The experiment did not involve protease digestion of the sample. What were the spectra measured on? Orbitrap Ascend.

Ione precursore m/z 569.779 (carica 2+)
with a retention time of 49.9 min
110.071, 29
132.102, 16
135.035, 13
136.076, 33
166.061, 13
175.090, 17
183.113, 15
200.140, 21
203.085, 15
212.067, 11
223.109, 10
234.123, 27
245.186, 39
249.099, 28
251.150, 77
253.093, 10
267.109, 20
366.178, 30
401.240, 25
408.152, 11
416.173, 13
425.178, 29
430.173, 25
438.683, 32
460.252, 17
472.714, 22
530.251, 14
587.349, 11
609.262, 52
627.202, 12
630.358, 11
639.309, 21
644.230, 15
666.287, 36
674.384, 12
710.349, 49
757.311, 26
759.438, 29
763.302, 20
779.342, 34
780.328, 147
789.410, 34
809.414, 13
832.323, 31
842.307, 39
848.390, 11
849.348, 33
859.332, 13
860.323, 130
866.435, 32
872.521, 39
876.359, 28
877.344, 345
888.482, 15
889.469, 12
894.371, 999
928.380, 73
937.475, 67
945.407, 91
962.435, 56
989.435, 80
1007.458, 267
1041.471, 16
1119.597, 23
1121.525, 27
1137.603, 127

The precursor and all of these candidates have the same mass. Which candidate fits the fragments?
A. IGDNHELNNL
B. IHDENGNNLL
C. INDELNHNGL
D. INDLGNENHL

Choice B, IHDENGNNLL.

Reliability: almost certain
Ions assigned:
132.102,y1+
245.186,y2+
251.150,b2+
366.178,b3+
609.262,b5+
666.287,b6+
780.328,b7+
894.371,b8+
1007.458,b9+
763.302,b7-NH3+
876.359,b8-H2O+
877.344,b8-NH3+
438.683,b8-H2O++
253.093,HD internal
110.071,imm H